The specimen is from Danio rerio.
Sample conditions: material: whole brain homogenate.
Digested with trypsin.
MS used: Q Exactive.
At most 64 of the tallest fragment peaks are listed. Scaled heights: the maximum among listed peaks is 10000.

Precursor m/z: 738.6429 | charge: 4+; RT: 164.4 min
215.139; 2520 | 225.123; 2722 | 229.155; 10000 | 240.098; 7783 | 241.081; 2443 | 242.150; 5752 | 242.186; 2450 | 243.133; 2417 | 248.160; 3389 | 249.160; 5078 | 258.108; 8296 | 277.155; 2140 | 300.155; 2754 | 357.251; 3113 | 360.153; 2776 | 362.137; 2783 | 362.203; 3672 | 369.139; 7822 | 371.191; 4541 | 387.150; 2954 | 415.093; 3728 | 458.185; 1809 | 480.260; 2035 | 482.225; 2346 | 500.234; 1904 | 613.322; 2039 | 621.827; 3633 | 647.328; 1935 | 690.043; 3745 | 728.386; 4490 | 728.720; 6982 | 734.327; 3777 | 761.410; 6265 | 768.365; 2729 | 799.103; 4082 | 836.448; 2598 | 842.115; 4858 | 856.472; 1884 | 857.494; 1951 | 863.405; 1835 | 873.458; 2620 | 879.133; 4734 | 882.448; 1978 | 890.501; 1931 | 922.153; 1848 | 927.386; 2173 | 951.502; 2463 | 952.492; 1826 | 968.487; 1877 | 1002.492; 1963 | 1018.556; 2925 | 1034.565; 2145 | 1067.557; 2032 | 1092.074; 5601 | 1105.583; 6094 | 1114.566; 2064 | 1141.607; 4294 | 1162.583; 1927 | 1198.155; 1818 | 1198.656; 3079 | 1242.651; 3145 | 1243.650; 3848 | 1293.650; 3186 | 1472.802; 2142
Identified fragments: y2 248.160 | b3 300.155 | y3 362.203 | int(EQE-H2O) 369.139 | int(QEL) 371.191 | int(EQE) 387.150 | int(AEQE) 458.185 | int(EQEL) 500.234 | y11-NH3++ 613.322 | y11++ 621.827 | y19+++ 690.043 | y20+++ 728.386 | y20+++ iso1 728.720 | y21+++ 761.410 | y22+++ 799.103 | y23+++ 842.115 | y8-NH3 873.458 | y8 890.501 | y26+++ 951.502 | y9 1018.556 | y19++ 1034.565 | y20++ 1092.074 | y10 1105.583 | y21++ 1141.607 | y22++ 1198.155 | y22++ iso1 1198.656 | y11 1242.651 | y11 iso1 1243.650
First choice: VAEQELVDASERVGLLHSQNTSLINTK, possible; alternatively VAEQELVDASERVGLLHSQNTSLLNTK, possible
Measured neutral mass: 2950.542 Da